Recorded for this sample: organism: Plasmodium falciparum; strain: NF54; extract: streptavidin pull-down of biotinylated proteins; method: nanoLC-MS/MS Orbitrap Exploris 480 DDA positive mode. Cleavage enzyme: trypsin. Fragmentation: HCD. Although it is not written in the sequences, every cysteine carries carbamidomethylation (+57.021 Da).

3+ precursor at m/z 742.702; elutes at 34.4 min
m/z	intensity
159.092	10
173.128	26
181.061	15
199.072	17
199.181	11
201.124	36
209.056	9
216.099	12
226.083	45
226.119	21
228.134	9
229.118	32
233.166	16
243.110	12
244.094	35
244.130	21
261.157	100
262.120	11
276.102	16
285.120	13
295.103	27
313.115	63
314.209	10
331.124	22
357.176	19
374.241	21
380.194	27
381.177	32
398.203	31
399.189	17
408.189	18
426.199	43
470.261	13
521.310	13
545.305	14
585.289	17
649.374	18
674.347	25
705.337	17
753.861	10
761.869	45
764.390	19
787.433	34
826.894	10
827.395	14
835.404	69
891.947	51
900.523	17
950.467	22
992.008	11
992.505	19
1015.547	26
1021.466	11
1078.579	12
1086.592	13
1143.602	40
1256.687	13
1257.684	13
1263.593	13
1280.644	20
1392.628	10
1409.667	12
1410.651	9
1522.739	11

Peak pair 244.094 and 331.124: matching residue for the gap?
The residue matching the gap of 87.030 is serine (S), residue mass 87.032.

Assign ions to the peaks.
| m/z | ion |
|---|---|
| 261.157 | y2 +NK |
| 374.241 | y3 +I |
| 521.310 | y4 +F |
| 649.374 | y5 +Q |
| 764.390 | y6 +D |
| 950.467 | y7 +W |
| 1078.579 | y8 +K |
| 1280.644 | y10 +SD |
| 1522.739 | y12 +NQ |
| 761.869 | y12^2 |
| 835.404 | y13^2 +F |
| 891.947 | y14^2 +L |
| 992.008 | y16^2 +SL |
| 244.094 | b2 +EN |
| 331.124 | b3 +S |
| 244.130 | y2-NH3 |
| 1263.593 | y10-NH3 |
| 826.894 | y13-NH3^2 |
| 226.083 | b2-H2O |
| 313.115 | b3-H2O |
| 426.199 | b4-H2O |
| 216.099 | a2 |
| 173.128 | internal-SL-CO |
| 201.124 | internal-SL |
| 228.134 | internal-IN |
| 243.110 | internal-NQ |
| 262.120 | internal-FN |
| 314.209 | internal-SLL |
| 159.092 | Imm-W |
| 827.395 | y13-NH3^2 13C |
| 992.505 | y16^2 13C |

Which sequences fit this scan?
ENSLLFNQSDKWDQFINK
Confidence: 99%

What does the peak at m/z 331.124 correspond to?
Identity of m/z 331.124: b3 - the first 3 residues (ENS), charge 1+.